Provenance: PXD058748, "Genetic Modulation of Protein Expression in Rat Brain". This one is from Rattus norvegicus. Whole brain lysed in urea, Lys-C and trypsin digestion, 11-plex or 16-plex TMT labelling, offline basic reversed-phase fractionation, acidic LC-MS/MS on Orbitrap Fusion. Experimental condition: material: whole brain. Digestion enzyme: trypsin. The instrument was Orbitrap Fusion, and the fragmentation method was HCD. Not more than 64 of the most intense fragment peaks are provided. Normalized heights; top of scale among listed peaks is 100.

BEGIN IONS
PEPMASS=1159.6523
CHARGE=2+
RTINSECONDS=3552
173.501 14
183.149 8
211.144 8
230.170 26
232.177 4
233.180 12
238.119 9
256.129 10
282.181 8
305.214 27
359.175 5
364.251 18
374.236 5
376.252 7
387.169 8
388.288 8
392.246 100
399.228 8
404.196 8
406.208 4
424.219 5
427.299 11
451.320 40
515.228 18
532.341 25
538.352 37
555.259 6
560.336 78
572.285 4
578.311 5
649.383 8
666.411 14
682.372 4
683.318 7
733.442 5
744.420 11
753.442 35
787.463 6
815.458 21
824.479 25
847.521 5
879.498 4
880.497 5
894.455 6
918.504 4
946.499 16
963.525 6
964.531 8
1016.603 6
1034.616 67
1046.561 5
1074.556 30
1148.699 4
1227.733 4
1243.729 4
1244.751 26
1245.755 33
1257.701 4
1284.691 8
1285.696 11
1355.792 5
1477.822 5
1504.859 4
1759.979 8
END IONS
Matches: {"[TMTpro]-SPAPSAMQPLPLASQSK[TMTpro]": "high, 99%"}
Modifications: a TMTpro tag on the N-terminus and a TMTpro tag on K17
Theoretical neutral mass: 2317.2961 Da
Precursor error: -2.6 ppm
Matched intensity: 79%
Backbone bonds with an ion: 12 of 16
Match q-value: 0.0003
Observed mass: 2317.290 Da
Peak annotations:
183.149: internal PL-28
211.144: internal PL
238.119: internal APS-18
256.129: internal APS
282.181: internal PLA
305.214: intact tag
364.251: a1
387.169: internal PSAM
392.246: b1
424.219: internal PAPSA
451.320: y1
515.228: internal PSAMQ
532.341: a3
538.352: y2
555.259: internal PAPSAM
560.336: b3
649.383: y3-17
666.411: y3
744.420: b5
753.442: y4
787.463: a6
815.458: b6
824.479: y5
918.504: a7
946.499: b7
1016.603: y7-18
1034.616: y7
1046.561: a8
1074.556: b8
1227.733: y9-17
1244.751: y9
1245.755: y9 13C
1284.691: b10
1285.696: b10 13C
1355.792: y10-17